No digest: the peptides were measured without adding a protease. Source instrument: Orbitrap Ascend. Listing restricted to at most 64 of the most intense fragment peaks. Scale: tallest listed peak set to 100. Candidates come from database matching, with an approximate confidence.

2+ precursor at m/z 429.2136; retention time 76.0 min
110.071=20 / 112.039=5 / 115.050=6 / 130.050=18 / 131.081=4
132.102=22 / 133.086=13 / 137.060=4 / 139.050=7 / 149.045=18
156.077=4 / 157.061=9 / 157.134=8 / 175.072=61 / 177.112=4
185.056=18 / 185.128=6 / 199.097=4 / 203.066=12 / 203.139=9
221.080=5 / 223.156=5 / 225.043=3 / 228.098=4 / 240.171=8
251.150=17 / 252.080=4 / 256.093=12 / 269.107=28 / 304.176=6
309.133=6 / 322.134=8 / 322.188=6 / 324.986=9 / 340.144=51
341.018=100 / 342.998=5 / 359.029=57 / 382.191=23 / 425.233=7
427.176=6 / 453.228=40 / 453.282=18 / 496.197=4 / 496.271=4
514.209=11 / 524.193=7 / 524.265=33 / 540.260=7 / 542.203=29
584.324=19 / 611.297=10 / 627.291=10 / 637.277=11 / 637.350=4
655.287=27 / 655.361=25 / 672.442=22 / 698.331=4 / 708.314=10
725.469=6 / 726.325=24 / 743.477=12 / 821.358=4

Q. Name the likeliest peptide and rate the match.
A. {"DSAMHLAL": "near certain"}

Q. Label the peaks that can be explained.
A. y1 at 132.10; y2 at 203.14; y4 at 453.28; y5 at 584.32; y6 at 655.36; b2 at 203.07; b5 at 542.20; b6 at 655.29; b7 at 726.33; y2-H2O at 185.13; b2-H2O at 185.06; b3-H2O at 256.09; b5-H2O at 524.19; b6-H2O at 637.28; b7-H2O at 708.31; a2 at 175.07; a5 at 514.21; a6 at 627.29; a7 at 698.33; int. HLA at 322.19; int. AMH at 340.14; int. MHL at 382.19; int. SAMH at 427.18; int. AMHL at 453.23; imm H at 110.07

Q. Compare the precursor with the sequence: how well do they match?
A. That is an error of +1.6 ppm, since the calculated m/z is 429.2129.

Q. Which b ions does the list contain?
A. b2, b5, b6 and b7.